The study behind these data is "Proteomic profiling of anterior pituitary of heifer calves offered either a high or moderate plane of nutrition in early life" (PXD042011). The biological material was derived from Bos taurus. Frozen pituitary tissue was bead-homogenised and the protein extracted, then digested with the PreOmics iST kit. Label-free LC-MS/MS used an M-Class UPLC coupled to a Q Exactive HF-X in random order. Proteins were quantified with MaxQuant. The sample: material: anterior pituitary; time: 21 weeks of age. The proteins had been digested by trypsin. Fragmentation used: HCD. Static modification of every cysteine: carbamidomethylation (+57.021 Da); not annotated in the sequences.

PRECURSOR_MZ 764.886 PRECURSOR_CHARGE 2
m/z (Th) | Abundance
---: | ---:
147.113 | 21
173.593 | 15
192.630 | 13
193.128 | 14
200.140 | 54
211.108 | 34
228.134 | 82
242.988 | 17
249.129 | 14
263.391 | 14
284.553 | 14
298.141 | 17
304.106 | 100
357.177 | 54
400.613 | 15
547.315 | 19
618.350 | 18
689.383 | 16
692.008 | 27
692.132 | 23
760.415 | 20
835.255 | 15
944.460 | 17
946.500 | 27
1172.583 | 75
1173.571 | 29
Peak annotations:
m/z 147.113: y1
m/z 547.315: y5
m/z 618.350: y6
m/z 689.383: y7
m/z 760.415: y8
m/z 946.500: y9
m/z 1172.583: y11
m/z 228.134: b2
m/z 357.177: b3
m/z 211.108: b2-NH3
m/z 200.140: a2
Proposed peptides:
  NLEPEWAAAATEVK (0.99)
Modified residues: none
Calculated mass: 1527.7569 Da
Matched intensity: 55%
Bonds covered: 8 of 13
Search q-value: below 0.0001
Measured neutral mass: 1527.757 Da
Residues whose order the peaks leave open: N1-L2, P4-E5, A10-V13